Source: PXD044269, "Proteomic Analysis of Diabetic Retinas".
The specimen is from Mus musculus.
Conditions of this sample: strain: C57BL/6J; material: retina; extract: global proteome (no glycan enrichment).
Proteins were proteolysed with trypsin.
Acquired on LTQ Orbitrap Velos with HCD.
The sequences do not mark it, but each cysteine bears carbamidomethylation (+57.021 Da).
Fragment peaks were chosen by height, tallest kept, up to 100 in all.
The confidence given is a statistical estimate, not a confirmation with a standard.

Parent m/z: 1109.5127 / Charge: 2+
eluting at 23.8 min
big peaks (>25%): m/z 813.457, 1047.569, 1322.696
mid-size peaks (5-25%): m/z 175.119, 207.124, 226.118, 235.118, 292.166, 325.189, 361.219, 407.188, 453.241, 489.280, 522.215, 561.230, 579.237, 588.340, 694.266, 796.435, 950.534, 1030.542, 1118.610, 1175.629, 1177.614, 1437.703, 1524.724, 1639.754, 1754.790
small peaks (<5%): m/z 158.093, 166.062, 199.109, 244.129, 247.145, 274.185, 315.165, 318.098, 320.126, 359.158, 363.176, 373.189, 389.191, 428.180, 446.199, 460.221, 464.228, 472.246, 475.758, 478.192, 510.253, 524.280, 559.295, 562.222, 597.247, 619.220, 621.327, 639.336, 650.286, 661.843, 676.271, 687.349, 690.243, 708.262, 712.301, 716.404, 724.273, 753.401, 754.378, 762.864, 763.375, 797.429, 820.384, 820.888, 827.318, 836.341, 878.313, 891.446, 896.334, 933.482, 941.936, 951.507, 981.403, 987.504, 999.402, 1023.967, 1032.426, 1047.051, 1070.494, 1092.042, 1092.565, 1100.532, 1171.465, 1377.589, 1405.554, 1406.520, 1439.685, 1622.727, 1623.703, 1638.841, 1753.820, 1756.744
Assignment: GDYKDN(+0.98)SDFGAPHPQVQSVR (98%)
PTMs: deamidation on N6
Molecular formula: C95H140N28O34
Calculated monoisotopic mass: 2217.0087 Da
Precursor error: +1.0 ppm
Backbone bonds with an ion: 16 of 19
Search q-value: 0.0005
Source protein: Beta-crystallin B2 (Crybb2, P62696)
Position in protein: 169-188
Stretches of unproven order: G1-K4
Matched peaks: 813.457 (y7), 1047.569 (y9), 1322.696 (y12), 1175.629 (y11), 292.166 (internal YK), 579.237 (b5), 175.119 (y1), 1118.610 (y10), 489.280 (y4), 235.118 (internal PH), 1639.754 (y15), 588.340 (y5), 950.534 (y8), 1437.703 (y13), 796.435 (y7-NH3), 1754.790 (y16), 694.266 (b6), 226.118 (internal PQ), 561.230 (b5-H2O), 1030.542 (y9-NH3), 361.219 (y3), 207.124 (internal PH-CO), 325.189 (internal PQV), 661.843 (y12++), 446.199 (b4-H2O), 1405.554 (b13), 244.129 (internal KD), 359.158 (internal KDN(+0.98)), 1622.727 (y15-NH3), 559.295 (internal PHPQV), 716.404 (y6), 1171.465 (b11), 472.246 (y4-NH3), 896.334 (b8), 820.888 (y15++ 13C), 373.189 (internal FGAP), 274.185 (y2), 363.176 (internal HPQ), 820.384 (y15++), 754.378 (y14-NH3++), 562.222 (b5-NH3), 933.482 (y8-NH3), 676.271 (b6-H2O), 315.165 (internal VQS), 158.093 (y1-NH3), 320.126 (internal DFG), 878.313 (b8-H2O)